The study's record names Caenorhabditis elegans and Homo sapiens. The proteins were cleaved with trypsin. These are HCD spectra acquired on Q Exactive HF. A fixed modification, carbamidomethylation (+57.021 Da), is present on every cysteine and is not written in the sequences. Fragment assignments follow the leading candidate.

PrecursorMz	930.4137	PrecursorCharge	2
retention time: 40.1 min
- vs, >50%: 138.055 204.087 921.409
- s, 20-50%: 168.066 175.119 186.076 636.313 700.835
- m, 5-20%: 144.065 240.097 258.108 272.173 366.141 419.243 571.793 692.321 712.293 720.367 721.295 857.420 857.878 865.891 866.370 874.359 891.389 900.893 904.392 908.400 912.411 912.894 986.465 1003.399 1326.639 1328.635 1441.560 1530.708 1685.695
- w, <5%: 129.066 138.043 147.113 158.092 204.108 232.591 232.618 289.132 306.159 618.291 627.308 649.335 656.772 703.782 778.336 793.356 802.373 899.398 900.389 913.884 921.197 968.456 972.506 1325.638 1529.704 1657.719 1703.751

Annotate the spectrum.
175.119 -> y1 +R; 306.159 -> y2 +M; 419.243 -> y3 +L; 649.335 -> y5 +TE; 720.367 -> y6 +A; 857.420 -> y7 +H; 986.465 -> y8 +E; 571.793 -> y9(2+) +R; 636.313 -> y10(2+) +E; 700.835 -> y11(2+) +E; 865.891 -> y14(2+) +QSD; 258.108 -> b2 +EQ; 874.359 -> b7; 1003.399 -> b8 +E; 656.772 -> b11(2+) +HAT; 1441.560 -> b12 +E; 721.295 -> b12(2+); 1685.695 -> b14 +LM; 158.092 -> y1-NH3; 289.132 -> y2-NH3; 968.456 -> y8-H2O; 627.308 -> y10-H2O(2+); 692.321 -> y11-NH3(2+); 793.356 -> y13-NH3(2+); 240.097 -> b2-H2O; 712.293 -> b12-H2O(2+); 1657.719 -> a14; 921.409 -> p-H2O(2+)

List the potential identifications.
{"EQSDEEREHATELMR": 0.99}

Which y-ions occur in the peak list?
y1, y2, y3, y5, y6, y7, y8, y9, y10, y11 and y14.